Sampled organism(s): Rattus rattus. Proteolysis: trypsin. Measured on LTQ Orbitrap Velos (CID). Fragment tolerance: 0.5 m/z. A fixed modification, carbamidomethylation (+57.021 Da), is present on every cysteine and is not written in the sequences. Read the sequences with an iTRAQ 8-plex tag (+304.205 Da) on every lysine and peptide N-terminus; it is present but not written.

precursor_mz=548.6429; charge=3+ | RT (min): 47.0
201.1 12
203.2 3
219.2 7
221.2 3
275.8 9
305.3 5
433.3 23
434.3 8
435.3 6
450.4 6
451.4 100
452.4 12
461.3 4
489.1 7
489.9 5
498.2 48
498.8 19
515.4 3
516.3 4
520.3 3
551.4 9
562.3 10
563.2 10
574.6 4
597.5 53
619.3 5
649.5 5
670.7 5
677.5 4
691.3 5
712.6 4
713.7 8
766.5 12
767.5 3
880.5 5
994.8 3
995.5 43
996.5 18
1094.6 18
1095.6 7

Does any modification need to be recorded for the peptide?
No, there is none to report.

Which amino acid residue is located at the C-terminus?
Lysine, symbol K.

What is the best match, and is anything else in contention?
QEGFNDVVK 99%

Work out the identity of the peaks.
y2++ at 275.8 | b1 at 433.3 | b1 isotope at 434.3 | y1 at 451.4 | y1 isotope at 452.4 | b6++ at 498.2 | b2 at 562.3 | b8++ at 597.5 | b3 at 619.3 | y3 at 649.5 | b4 at 766.5 | b4 isotope at 767.5 | b5 at 880.5 | b6 at 995.5 | b6 isotope at 996.5 | b7 at 1094.6 | b7 isotope at 1095.6

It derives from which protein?
Glutamyl-tRNA(Gln) amidotransferase subunit A, mitochondrial (Qrsl1, Q5FWT5, Rattus norvegicus), residues 363 to 371.

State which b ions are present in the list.
b1, b2, b3, b4, b5, b6, b7 and b8.